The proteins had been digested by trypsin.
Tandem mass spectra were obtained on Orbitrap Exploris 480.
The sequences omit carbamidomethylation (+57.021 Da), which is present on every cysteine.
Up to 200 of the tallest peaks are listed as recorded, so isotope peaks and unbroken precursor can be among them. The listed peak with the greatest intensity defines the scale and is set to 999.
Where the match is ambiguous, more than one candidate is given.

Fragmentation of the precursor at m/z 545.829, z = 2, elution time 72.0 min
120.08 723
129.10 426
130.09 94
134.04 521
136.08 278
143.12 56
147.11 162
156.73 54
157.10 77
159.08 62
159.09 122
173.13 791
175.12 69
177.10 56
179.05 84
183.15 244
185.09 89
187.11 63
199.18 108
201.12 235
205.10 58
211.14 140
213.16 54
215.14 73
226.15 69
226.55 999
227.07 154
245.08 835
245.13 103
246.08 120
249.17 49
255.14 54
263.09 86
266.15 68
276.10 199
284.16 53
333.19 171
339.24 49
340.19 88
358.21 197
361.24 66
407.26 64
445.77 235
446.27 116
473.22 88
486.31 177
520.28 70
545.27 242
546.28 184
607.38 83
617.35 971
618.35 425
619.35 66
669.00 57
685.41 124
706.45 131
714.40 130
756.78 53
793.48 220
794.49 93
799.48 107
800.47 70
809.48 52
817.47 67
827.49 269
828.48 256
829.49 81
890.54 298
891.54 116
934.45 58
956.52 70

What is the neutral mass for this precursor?
1089.643 Da, the result of (m/z minus 1.00728) times 2.

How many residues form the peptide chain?
A total of 10 residues.

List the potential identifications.
TVPSVFVTLK
Conf.: 99%

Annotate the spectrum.
120.08 [F immonium], 129.10 [y1-H2O+], 130.09 [y1-NH3+], 147.11 [y1+], 173.13 [a2+], 201.12 [b2+], 266.15 [internal VPS-H2O], 284.16 [internal VPS], 361.24 [y3+], 445.77 [y8++], 446.27 [y8++ M+1], 607.38 [y5+], 706.45 [y6+], 793.48 [y7+], 794.49 [y7+ M+1], 890.54 [y8+], 891.54 [y8+ M+1]